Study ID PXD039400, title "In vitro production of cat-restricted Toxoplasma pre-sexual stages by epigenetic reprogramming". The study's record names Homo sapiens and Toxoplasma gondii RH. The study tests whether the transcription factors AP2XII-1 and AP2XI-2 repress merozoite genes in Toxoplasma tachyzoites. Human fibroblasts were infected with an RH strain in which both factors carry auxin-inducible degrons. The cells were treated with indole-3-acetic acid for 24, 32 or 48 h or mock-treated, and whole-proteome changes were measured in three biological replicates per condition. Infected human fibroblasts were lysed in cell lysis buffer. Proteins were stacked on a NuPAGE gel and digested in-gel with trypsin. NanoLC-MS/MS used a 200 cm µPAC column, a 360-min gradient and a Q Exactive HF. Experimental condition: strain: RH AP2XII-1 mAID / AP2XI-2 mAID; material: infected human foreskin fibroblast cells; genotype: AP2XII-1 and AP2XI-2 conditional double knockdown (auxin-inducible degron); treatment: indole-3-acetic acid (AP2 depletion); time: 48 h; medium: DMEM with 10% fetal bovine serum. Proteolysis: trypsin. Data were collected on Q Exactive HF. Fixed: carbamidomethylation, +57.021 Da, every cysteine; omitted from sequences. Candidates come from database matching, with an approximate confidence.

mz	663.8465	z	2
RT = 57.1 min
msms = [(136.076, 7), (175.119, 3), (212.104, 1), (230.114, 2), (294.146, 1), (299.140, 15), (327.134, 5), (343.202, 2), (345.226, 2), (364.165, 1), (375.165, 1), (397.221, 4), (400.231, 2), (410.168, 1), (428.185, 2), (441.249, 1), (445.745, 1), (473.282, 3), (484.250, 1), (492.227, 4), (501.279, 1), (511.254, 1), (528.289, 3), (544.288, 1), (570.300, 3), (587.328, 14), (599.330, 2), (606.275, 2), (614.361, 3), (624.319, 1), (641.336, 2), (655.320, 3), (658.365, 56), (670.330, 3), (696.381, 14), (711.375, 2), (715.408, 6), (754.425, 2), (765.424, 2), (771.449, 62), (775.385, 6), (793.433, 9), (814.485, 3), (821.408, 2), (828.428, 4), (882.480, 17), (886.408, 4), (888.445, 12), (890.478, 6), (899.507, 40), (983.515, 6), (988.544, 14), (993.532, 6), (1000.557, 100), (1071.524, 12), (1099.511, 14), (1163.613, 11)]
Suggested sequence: YYTQLANQAVR 0.99
Explained intensity: 68%; Bonds covered: 9 of 10; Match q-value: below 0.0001
Marked peaks:
136.076: Imm-Y
175.119: y1
212.104: internal TQ-H2O
230.114: internal TQ
299.140: a2
327.134: b2
345.226: y3
410.168: b3-H2O
428.185: b3
473.282: y4
570.300: y5-NH3
587.328: y5
641.336: y6-NH3
658.365: y6
754.425: y7-NH3
771.449: y7
882.480: y8-NH3
899.507: y8
1000.557: y9
1163.613: y10